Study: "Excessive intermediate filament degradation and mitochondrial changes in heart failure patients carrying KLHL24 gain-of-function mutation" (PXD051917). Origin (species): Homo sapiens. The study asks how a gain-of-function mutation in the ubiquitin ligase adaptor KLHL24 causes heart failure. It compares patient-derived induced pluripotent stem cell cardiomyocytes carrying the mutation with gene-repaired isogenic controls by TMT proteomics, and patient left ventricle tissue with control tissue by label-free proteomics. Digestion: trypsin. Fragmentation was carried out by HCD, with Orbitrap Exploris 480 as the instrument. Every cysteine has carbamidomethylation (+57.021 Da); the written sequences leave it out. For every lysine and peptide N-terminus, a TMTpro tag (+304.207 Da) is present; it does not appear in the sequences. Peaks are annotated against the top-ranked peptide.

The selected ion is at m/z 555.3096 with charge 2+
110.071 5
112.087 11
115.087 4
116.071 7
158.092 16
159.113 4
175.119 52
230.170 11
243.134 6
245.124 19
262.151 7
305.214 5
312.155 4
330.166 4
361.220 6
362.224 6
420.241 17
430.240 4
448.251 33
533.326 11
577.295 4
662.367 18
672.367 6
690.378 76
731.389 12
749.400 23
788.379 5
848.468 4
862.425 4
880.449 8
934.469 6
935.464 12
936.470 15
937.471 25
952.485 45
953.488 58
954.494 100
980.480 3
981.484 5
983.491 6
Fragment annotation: 175.119 y1 +R; 262.151 y2 +S; 361.220 y3 +V; 448.251 y4 +S; 577.295 y5 +E; 690.378 y6 +L; 420.241 b1 +D; 533.326 b2 +L; 662.367 b3 +E; 749.400 b4 +S; 848.468 b5 +V; 158.092 y1-NH3; 245.124 y2-NH3; 430.240 y4-H2O; 672.367 y6-H2O; 731.389 b4-H2O; 243.134 internal-LE; 312.155 internal-LES-H2O; 330.166 internal-LES; 112.087 imm(R-NH3); 305.214 whole tag
Sequence: DLESVSR (prob. 0.99)
PTMs: only the fixed ones; Intensity explained: 51%; Cleavages seen: 6 of 6; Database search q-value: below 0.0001; Organism: Homo sapiens; Observed mass: 1108.605 Da